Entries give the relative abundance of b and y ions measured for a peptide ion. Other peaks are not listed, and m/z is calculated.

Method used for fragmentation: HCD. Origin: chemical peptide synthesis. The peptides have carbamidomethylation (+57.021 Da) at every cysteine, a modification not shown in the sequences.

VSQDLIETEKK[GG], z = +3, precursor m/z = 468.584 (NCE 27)
748.384  999 y5+ | 619.341  679 y4+ | 543.277  380 b5+
861.468  370 y6+ | 187.108  250 b2+ | 430.193  220 b4+
389.251  190 y2+ | 1089.579  190 y8+ | 518.293  140 y3+
261.156  120 y1+ | 652.838  120 y10++ | 974.552  100 y7+
572.298  80 b10++ | 656.361  80 b6+ | 431.237  60 y6++
609.322  60 y9++ | 310.174  40 y4++ | 545.293  40 y8++
315.166  20 b3+ | 374.695  20 y5++ | 785.404  20 b7+

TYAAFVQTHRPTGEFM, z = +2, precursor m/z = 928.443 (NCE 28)
1203.557  999 y10+ | 336.155  849 b3+ | 796.388  799 y14++
407.193  759 b4+ | 681.291  719 y6+ | 265.118  689 b2+
1075.499  689 y9+ | 974.451  679 y8+ | 837.392  669 y7+
780.384  639 b14++ | 1302.626  609 y11+ | 853.918  539 b15++
1175.596  509 b10+ | 760.869  500 y13++ | 1449.694  490 y12+
554.261  370 b5+ | 725.351  370 y12++ | 781.388  220 b7+
297.127  170 y2+ | 653.329  160 b6+ | 651.817  150 y11++
1520.731  150 y13+ | 602.282  110 y10++

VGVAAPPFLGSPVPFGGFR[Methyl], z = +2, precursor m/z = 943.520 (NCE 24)
744.904  999 y14++ | 1488.800  210 y14+ | 1034.542  90 y10+
398.240  80 b5+ | 780.422  60 y15++ | 1391.747  50 y13+
852.498  40 b9+ | 694.367  30 y6+ | 890.488  30 y8+
327.203  20 b4+ | 495.293  20 b6+ | 815.941  20 y16++
977.520  20 y9+ | 1147.626  20 y11+ | 739.414  10 b8+
996.551  10 b11+ | 1192.672  10 b13+ | 1559.837  10 y15+

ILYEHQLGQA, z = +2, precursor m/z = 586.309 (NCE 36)
784.399  999 b6+ | 227.175  983 b2+ | 653.337  483 y6+
945.442  435 y8+ | 656.340  322 b5+ | 954.504  306 b8+
218.114  210 y2+ | 1058.526  161 y9+ | 275.135  145 y3+
516.278  145 y5+ | 897.483  129 b7+ | 392.703  81 b6++
782.379  81 y7+

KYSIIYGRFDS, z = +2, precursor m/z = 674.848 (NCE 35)
1057.531  999 y9+ | 857.415  597 y7+ | 744.331  512 y6+
1220.595  451 y10+ | 970.499  317 y8+ | 581.268  195 y5+
292.166  183 b2+ | 379.198  73 b3+ | 492.282  61 b4+
524.246  24 y4+ | 605.366  24 b5+ | 622.327  24 b10++
368.145  12 y3+

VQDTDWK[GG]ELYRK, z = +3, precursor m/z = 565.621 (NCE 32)
734.365  999 y10++ | 708.404  529 y5+ | 568.814  440 y7++
676.852  340 y9++ | 950.542  290 y6+ | 798.394  280 y11++
579.361  270 y4+ | 466.277  230 y3+ | 228.134  220 b2+
626.328  200 y8++ | 303.214  150 y2+ | 1136.621  120 y7+
147.113  100 y1+ | 475.775  90 y6++ | 1251.648  70 y8+
343.161  40 b3+ | 1352.696  30 y9+ | 559.236  20 b5+

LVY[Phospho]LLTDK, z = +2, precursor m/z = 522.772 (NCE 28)
832.385  999 y6+ | 931.454  340 y7+ | 466.230  190 y7++
213.160  180 b2+ | 456.189  170 b3+ | 363.187  150 y3+
589.356  120 y5+ | 569.273  110 b4+ | 476.271  90 y4+
262.140  60 y2+ | 147.113  50 y1+ | 682.358  20 b5+

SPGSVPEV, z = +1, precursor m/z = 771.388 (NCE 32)
344.182  999 y3+ | 428.214  400 b5+ | 329.146  290 b4+
242.114  140 b3+ | 443.250  80 y4+ | 185.092  70 b2+
247.129  40 y2+ | 684.356  20 y7+

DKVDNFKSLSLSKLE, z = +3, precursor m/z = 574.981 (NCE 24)
740.406  999 y13++ | 690.872  500 y12++ | 676.388  333 y6+
731.899  333 b13++ | 244.129  166 b2+ | 261.145  166 y2+
524.277  166 b9++ | 876.504  166 y8+

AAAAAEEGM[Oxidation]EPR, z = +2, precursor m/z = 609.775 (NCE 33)
214.119  999 b3+ | 863.356  629 y7+ | 143.081  619 b2+
934.393  609 y8+ | 285.156  500 b4+ | 734.314  490 y6+
605.271  430 y5+ | 272.172  360 y2+ | 1005.431  270 y9+
356.193  110 b5+ | 1076.468  110 y10+ | 467.700  70 y8++
401.214  60 y3+ | 485.235  60 b6+ | 548.250  50 y4+
175.119  30 y1+ | 432.182  30 y7++ | 503.219  30 y9++
538.737  30 y10++ | 614.278  20 b7+

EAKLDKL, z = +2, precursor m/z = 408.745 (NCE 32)
132.102  999 y1+ | 685.388  686 b6+ | 343.198  444 b6++
375.224  383 y3+ | 488.308  383 y4+ | 260.197  282 y2+
557.293  242 b5+ | 308.705  192 y5++ | 344.224  172 y6++
442.266  121 b4+ | 687.440  101 y6+ | 201.087  71 b2+

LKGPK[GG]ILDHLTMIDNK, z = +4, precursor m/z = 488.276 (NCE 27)
613.005  999 y15+++ | 261.156  849 y2+ | 600.308  729 y10++
656.850  549 y11++ | 721.355  549 y6+ | 489.267  529 y4+
570.307  500 y14+++ | 558.830  380 b9++ | 620.307  300 y5+
543.766  230 y9++ | 638.398  230 b5+ | 665.896  230 b11++
731.416  230 b12++ | 376.183  190 y3+ | 147.113  180 y1+
242.186  180 b2+ | 319.703  160 b5++ | 486.253  160 y8++
551.299  160 y13+++ | 834.439  160 y7+ | 615.372  100 b10++
372.889  80 b9+++ | 376.245  70 b6++ | 845.471  70 b14++
444.266  60 b11+++ | 751.482  60 b6+ | 245.137  50 y4++
487.946  50 b12+++ | 826.445  50 y13++ | 299.208  40 b3+
410.584  30 b10+++

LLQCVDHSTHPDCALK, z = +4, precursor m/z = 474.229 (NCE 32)
703.344  999 y6+ | 352.176  559 y6++ | 147.113  539 y1+
770.338  450 y13++ | 583.275  390 y10++ | 227.175  240 b2+
491.265  220 y4+ | 606.292  220 y5+ | 640.788  210 y11++
690.322  200 y12++ | 1028.483  140 y9+ | 941.451  130 y8+
260.197  110 y2+ | 840.403  110 y7+ | 514.745  90 y9++
420.705  50 y7++ | 513.894  50 y13+++ | 331.234  30 y3+
834.367  30 y14++